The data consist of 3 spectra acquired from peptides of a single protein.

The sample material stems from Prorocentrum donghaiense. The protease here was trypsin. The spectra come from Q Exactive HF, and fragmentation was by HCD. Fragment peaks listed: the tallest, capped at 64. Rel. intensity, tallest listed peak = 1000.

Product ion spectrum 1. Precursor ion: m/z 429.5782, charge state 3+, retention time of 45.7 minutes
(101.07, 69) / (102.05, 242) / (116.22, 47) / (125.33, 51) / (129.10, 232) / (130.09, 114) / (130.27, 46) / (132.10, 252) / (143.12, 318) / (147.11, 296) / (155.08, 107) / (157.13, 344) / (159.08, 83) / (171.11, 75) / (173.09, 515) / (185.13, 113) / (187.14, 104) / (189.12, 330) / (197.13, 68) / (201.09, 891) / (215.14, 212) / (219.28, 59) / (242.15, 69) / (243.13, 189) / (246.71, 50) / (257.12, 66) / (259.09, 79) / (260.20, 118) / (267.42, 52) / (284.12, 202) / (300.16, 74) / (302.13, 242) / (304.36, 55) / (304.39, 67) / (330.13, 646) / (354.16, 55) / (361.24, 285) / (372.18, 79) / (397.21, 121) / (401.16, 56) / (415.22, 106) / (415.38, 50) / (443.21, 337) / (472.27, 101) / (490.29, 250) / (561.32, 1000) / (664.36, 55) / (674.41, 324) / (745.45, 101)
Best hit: AEELVALAETIK
Confidence: 99%
Peaks accounted for: 102.05 = immonium E | 129.10 = y1-18 | 130.09 = y1-17 | 143.12 = internal-VA-28 | 147.11 = y1 | 157.13 = internal-AL-28 | 171.11 = internal-VA | 173.09 = a2 | 185.13 = internal-AL | 187.14 = internal-TI-28 | 197.13 = internal-TI-18 | 201.09 = b2 | 215.14 = internal-TI | 243.13 = internal-EL | 259.09 = internal-EE | 260.20 = y2 | 302.13 = a3 | 330.13 = b3 | 354.16 = internal-EEL-18 | 361.24 = y3 | 372.18 = internal-EEL | 415.22 = a4 | 443.21 = b4 | 472.27 = y4-18 | 490.29 = y4 | 561.32 = y5 | 674.41 = y6 | 745.45 = y7

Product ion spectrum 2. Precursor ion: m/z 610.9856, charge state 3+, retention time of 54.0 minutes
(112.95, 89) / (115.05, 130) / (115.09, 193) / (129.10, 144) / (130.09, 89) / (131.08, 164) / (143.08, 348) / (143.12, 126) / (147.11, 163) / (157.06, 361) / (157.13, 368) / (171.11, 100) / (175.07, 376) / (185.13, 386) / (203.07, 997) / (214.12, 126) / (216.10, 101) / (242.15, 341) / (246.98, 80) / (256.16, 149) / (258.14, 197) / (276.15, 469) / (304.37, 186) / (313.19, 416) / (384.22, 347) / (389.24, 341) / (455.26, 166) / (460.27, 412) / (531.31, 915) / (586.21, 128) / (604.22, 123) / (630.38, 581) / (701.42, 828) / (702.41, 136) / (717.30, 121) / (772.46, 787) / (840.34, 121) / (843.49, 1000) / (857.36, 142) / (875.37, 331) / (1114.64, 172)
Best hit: SDADTNISAIAAAVAAIEK
Confidence: 99%
Peaks accounted for: 115.09 = internal-AA-28 | 129.10 = y1-18 | 130.09 = y1-17 | 143.08 = internal-AA | 143.12 = internal-AV-28 | 147.11 = y1 | 157.13 = internal-AI-28 | 171.11 = internal-AV | 175.07 = a2 | 185.13 = internal-AI | 203.07 = b2 | 214.12 = internal-AAA | 216.10 = internal-TN | 242.15 = internal-AAV | 256.16 = internal-AIA | 258.14 = y2-18 | 276.15 = y2 | 313.19 = internal-AAAV | 389.24 = y3 | 460.27 = y4 | 531.31 = y5 | 586.21 = b6-18 | 604.22 = b6 | 630.38 = y6 | 701.42 = y7 | 717.30 = b7 | 772.46 = y8 | 843.49 = y9 | 857.36 = b9-18 | 875.37 = b9 | 1114.64 = y12

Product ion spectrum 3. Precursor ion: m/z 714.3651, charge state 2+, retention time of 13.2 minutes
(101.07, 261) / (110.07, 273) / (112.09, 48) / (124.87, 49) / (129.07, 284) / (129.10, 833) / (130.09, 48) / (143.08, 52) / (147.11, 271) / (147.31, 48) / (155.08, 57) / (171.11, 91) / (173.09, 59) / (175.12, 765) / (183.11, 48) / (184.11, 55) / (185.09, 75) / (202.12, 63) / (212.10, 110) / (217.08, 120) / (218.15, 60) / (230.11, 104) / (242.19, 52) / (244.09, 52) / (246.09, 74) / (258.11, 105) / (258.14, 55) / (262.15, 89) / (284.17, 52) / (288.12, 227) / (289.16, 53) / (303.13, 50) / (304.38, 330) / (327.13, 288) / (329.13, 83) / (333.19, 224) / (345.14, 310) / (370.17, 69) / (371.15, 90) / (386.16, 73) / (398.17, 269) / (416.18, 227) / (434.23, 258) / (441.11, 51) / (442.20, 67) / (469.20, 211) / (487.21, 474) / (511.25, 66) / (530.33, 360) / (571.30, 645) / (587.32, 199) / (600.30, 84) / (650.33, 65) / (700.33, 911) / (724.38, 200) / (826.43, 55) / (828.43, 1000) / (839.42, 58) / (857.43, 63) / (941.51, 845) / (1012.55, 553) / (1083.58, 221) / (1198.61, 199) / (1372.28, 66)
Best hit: GATDAALKEHTASR
Confidence: 99%
Peaks accounted for: 101.07 = a2 | 110.07 = immonium H | 112.09 = immonium R-17 | 129.07 = b2 | 143.08 = internal-AA | 155.08 = internal-AT-18 | 173.09 = internal-AT | 175.12 = y1 | 202.12 = a3 | 212.10 = b3-18 | 217.08 = internal-TD | 230.11 = b3 | 242.19 = internal-LK | 258.11 = internal-DAA | 262.15 = y2 | 288.12 = internal-ATD | 327.13 = b4-18 | 333.19 = y3 | 345.14 = b4 | 398.17 = b5-18 | 416.18 = b5 | 434.23 = y4 | 469.20 = b6-18 | 487.21 = b6 | 571.30 = y5 | 600.30 = b7 | 650.33 = y12^2 | 700.33 = y6 | 828.43 = y7 | 839.42 = b9-18 | 857.43 = b9 | 941.51 = y8 | 1012.55 = y9 | 1083.58 = y10 | 1198.61 = y11

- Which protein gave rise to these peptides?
  Uncharacterized protein (PCOR1329_LOCUS46423, A0ABN9U9C6, Prorocentrum cordatum).

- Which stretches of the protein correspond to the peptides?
  GATDAALKEHTASR (93-106), SDADTNISAIAAAVAAIEK (132-150), AEELVALAETIK (304-315).

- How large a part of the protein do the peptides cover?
  45 of 382 residues; coverage 12%.